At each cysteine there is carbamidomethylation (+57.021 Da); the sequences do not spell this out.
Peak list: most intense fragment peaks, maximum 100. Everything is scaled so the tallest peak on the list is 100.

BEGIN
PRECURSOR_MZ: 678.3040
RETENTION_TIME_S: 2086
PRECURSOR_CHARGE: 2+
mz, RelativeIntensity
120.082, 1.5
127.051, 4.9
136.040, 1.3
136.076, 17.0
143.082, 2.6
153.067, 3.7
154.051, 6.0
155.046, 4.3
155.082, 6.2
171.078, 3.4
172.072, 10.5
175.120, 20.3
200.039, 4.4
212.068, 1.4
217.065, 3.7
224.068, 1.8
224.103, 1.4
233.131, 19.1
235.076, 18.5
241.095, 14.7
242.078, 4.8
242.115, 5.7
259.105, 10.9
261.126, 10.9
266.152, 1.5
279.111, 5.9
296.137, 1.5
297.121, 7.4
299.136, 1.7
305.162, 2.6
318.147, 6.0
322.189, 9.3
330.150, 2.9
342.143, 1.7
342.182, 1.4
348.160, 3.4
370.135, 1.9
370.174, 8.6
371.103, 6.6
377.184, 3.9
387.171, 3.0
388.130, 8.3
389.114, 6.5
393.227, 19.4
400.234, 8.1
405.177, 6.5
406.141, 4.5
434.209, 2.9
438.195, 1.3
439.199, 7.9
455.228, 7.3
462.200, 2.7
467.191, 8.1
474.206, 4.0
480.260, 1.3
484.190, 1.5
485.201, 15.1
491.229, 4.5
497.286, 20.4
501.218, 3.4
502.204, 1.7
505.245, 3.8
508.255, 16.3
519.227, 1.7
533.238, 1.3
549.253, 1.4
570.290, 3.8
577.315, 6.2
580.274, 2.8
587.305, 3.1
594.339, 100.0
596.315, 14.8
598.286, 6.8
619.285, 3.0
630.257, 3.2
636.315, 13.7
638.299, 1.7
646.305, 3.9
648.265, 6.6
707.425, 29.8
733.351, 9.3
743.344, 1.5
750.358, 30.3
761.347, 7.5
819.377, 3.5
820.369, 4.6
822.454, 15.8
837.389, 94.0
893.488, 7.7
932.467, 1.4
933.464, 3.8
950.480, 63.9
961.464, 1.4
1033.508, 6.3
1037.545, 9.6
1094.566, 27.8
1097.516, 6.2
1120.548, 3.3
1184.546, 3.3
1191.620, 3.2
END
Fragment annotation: immonium F 120.082, b2-NH3+ 155.046, b2+ 172.072, y1+ 175.120, internal SM(+15.99)-H2O 217.065, internal SM(+15.99) 235.076, b3-H2O+ 241.095, b3-NH3+ 242.078, b3+ 259.105, y2-NH3+ 305.162, y2+ 322.189, internal SM(+15.99)L-H2O 330.150, b4-CH4SO+ 342.143, internal SM(+15.99)L 348.160, b4-H2O+ 388.130, b4-NH3+ 389.114, y3+ 393.227, b4+ 406.141, b5-CH4SO+ 455.228, internal QDAF 462.200, y4-NH3+ 491.229, b5-H2O+ 501.218, b5-NH3+ 502.204, y4+ 508.255, b5+ 519.227, y5-NH3+ 619.285, y5+ 636.315, precursor-CH4SO++ 646.305, y6+ 750.358, y7-H2O+ 819.377, y7-NH3+ 820.369, y7+ 837.389, y8-H2O+ 932.467, y8+ 950.480, y9-CH4SO+ 1033.508, y9+ 1097.516, y10-CH4SO+ 1120.548, y10+ 1184.546
Suggested sequence: GNSM(+15.99)LSNQDAFR
Match probability: 99%
PTMs: oxidation on M4; Elemental formula: C54H86N18O21S; Share of listed intensity explained: 46%; Bond coverage: 10 of 11; Species: Homo sapiens; Precursor neutral mass: 1354.593 Da; Order not shown by the fragments: G1-N2

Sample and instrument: Species sampled: Homo sapiens. The fragmentation method was HCD.